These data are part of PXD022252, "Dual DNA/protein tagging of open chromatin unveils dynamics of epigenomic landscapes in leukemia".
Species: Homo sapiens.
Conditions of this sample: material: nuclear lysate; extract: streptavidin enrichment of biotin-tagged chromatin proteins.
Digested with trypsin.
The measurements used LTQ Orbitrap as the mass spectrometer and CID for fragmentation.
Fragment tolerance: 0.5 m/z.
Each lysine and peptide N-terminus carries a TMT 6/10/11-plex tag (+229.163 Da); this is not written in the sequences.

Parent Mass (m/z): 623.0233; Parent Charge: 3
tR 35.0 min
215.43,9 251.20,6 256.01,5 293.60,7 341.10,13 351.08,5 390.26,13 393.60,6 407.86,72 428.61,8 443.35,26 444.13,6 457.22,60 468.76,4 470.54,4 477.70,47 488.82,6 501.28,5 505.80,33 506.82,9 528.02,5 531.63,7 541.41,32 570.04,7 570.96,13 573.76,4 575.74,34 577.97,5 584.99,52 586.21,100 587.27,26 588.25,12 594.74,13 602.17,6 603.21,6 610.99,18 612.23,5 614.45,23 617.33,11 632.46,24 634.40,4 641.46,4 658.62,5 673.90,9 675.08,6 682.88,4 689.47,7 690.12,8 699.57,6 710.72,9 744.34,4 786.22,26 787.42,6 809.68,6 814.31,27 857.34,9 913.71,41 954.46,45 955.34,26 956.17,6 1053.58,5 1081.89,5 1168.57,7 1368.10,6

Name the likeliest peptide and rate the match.
RDLAEVPASIPVNTR
Reliability: 0.99
Could also be: none

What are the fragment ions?
y3 (390.26), y5 (586.21), y5²⁺ (293.60), y7 (786.22), y7²⁺ (393.60), y8 (857.34), y9 (954.46), y9²⁺ (477.70), y10 (1053.58), b2 (501.28), b2²⁺ (251.20), b3 (614.45), b5 (814.31), b5²⁺ (407.86), b6 (913.71), b6²⁺ (457.22), b7²⁺ (505.80), b8²⁺ (541.41), b9 (1168.57), b9²⁺ (584.99), b10²⁺ (641.46), b11²⁺ (690.12), y9-H2O²⁺ (468.76), b9-H2O²⁺ (575.74), b10-H2O²⁺ (632.46), precursor-H2O³⁺ (617.33), y5 iso1 (587.27), y9 iso1 (955.34)

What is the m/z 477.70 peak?
m/z: 477.70 | Ion: y9²⁺ | Description: the last 9 residues (PASIPVNTR), charge 2+

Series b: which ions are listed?
b2, b3, b5, b6, b7, b8, b9, b10 and b11.

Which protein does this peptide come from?
Leucine-rich repeat-containing protein 4B (LRRC4B, Q9NT99), residues 75 to 89.